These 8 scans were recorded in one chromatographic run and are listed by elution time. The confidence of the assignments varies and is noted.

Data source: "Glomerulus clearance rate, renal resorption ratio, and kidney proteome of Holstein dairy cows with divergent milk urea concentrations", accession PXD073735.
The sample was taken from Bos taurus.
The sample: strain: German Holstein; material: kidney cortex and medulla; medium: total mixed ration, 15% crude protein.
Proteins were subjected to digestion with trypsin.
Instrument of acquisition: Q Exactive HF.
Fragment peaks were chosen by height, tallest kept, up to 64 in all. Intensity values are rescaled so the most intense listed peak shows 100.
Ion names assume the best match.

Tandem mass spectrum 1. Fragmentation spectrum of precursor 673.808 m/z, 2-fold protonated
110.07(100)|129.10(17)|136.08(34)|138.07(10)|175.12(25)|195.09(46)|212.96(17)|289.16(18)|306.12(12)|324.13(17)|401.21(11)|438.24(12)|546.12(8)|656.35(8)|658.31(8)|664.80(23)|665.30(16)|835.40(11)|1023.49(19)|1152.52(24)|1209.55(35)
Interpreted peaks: y1+ 175.12, y2+ 289.16, y6+ 835.40, y8+ 1023.49, y9+ 1152.52, y10+ 1209.55, b2+ 195.09, b3+ 324.13, b3-H2O+ 306.12, prec-H2O++ 664.80, prec-NH3++ 665.30, immonium H 110.07
Peptide call: HGESTW(kyn)NLENR
Conf.: fairly high, 85%
Alternative assignments: none

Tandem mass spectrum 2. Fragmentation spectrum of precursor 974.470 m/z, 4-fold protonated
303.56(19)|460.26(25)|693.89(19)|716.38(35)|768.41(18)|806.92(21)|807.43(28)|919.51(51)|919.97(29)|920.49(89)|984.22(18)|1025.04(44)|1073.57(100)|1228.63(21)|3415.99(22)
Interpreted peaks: y9+ 919.51, y9++ 460.26, y15++ 806.92, y17++ 919.97, y19++ 1025.04, y20++ 1073.57, y15++ iso1 807.43
Peptide call: GDDYFNYNVQQTSTNPPLPEPGYFTKPPLAAHASR as its M+2 isotope
Conf.: low, 40%
Alternative assignments: GDDYFN(deam)YNVQQTSTNPPLPEPGYFTKPPLAAHASR as its M+1 isotope [very low, 5%]; GDDYFNYN(deam)VQQTSTNPPLPEPGYFTKPPLAAHASR as its M+1 isotope [very low, 5%]

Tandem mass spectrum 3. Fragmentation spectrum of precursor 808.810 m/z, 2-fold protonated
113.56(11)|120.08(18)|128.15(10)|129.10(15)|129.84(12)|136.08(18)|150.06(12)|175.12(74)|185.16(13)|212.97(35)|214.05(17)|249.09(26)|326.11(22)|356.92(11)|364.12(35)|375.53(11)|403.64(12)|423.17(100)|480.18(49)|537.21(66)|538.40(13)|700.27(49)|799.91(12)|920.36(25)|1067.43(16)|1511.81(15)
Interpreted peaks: y1+ 175.12, y2+ 326.11, y3+ 423.17, y4+ 480.18, y5+ 537.21, y6+ 700.27, y8+ 920.36, y9+ 1067.43, b2+ 249.09, b3+ 364.12, immonium F 120.08, immonium Y 136.08
Peptide call: TM(ox)DWFGYYGGPC(triox)R
Conf.: fairly high, 90%
Alternative assignments: none
Protein's organism: Bos taurus

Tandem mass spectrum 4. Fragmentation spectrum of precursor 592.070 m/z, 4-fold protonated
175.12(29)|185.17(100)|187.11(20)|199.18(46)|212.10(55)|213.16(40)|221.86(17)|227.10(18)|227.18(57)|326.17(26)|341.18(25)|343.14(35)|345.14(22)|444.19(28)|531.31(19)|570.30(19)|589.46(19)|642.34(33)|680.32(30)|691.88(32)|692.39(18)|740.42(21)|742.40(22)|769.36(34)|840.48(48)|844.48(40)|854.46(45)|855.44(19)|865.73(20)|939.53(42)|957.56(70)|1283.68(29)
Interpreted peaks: y7+ 840.48, y11+ 1283.68, y11++ 642.34, y12++ 691.88, y15++ 854.46, b2+ 213.16, a2+ 185.17, int PEV 326.17, int PNM 343.14, int SEQ 345.14, int PNMT 444.19
Peptide call: LVPNMTPEVVSEQVTSYLTKK as its M+2 isotope
Conf.: fairly high, 90%
Alternative assignments: none
Protein's organism: Bos taurus

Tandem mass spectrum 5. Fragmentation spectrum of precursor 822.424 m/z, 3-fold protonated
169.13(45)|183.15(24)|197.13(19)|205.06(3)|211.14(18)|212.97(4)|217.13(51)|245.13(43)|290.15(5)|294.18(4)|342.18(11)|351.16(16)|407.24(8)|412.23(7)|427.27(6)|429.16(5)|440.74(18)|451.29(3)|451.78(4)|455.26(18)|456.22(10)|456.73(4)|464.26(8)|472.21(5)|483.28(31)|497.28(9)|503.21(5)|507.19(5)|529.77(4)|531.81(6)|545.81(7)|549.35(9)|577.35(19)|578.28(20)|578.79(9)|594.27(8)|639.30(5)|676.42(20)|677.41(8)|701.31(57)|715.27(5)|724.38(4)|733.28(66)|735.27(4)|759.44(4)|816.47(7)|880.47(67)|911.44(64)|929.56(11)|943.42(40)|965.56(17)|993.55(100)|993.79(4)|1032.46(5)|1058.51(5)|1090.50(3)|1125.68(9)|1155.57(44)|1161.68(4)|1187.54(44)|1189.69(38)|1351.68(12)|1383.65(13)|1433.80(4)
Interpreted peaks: none
Peptide call: unassigned

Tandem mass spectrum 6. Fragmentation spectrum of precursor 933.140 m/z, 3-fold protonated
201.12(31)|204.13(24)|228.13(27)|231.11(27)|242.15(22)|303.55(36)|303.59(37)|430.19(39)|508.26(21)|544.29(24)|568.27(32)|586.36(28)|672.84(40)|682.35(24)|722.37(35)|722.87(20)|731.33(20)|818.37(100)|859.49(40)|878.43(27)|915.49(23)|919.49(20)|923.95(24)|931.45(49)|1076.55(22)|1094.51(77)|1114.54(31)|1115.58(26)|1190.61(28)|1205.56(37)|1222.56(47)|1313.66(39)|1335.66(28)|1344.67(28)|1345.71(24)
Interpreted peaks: y2+ 204.13, y5+ 568.27, y6+ 731.33, y7+ 818.37, y8+ 931.45, y9+ 1094.51, y10+ 1222.56, y11+ 1335.66, b4+ 430.19, b9++ 508.26, y10-NH3+ 1205.56, b12-H2O+ 1344.67, b12-H2O++ 672.84, b13-H2O++ 722.37, b13-NH3++ 722.87, int TV 201.12, int NL 228.13, int IQ 242.15
Peptide call: DSNLIKTQDVFTVIQYISYNSYGK as its M+1 isotope
Conf.: fairly high, 90%
Alternative assignments: none
Protein's organism: Bos taurus

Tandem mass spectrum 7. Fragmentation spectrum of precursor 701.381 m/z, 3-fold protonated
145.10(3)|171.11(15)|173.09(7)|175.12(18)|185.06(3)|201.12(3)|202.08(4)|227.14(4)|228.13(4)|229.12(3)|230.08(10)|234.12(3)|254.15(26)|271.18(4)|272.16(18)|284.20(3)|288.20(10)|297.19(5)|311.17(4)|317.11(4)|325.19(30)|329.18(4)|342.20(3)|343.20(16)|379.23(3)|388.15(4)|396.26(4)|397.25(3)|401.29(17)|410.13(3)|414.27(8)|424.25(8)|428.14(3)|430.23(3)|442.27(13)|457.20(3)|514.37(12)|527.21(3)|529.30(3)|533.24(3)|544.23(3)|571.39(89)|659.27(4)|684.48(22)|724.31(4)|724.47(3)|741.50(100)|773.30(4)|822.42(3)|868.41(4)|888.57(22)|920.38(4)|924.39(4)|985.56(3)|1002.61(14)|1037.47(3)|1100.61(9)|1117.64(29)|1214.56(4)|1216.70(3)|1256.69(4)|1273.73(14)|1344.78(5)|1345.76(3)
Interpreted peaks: y1+ 175.12, y2+ 288.20, y3+ 401.29, y4+ 514.37, y5+ 571.39, y6+ 684.48, y7+ 741.50, y8+ 888.57, y9+ 1002.61, y10+ 1117.64, y11+ 1216.70, y12+ 1273.73, b2+ 171.11, b3+ 272.16, b4+ 343.20, b5+ 442.27, b6+ 529.30, b13+ 1214.56, y2-NH3+ 271.18, y7-NH3+ 724.47, y10-NH3+ 1100.61, y12-NH3+ 1256.69, y16-NH3++ 822.42, b3-H2O+ 254.15, b4-H2O+ 325.19, b5-H2O+ 424.25, b10-H2O+ 868.41, a5+ 414.27, int TA-CO 145.10, int TA 173.09, int N(deam)N-CO 202.08, int AGV 228.13, int N(deam)N 230.08, int LGL 284.20, int SN(deam)N 317.11, int SN(deam)NA 388.15
Peptide call: GLTAVSN(deam)NAGVDNFGLGLLLR
Conf.: low, 50%
Alternative assignments: GLTAVSNN(deam)AGVDNFGLGLLLR [low, 45%]
Protein's organism: Bos taurus

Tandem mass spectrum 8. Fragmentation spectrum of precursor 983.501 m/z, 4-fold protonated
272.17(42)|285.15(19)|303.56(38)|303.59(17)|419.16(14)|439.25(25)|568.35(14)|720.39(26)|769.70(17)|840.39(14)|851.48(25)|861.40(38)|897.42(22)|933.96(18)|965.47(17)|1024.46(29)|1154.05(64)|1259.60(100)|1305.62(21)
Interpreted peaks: y6+ 720.39, y11+ 1305.62, y20++ 1154.05, y20+++ 769.70, y22++ 1259.60, b3+ 285.15, int PLLD 439.25
Peptide call: GVQPLLDAVLEYLPNPSEVQNYAILNQDDSQEKTK as its M+2 isotope
Conf.: low, 60%
Alternative assignments: none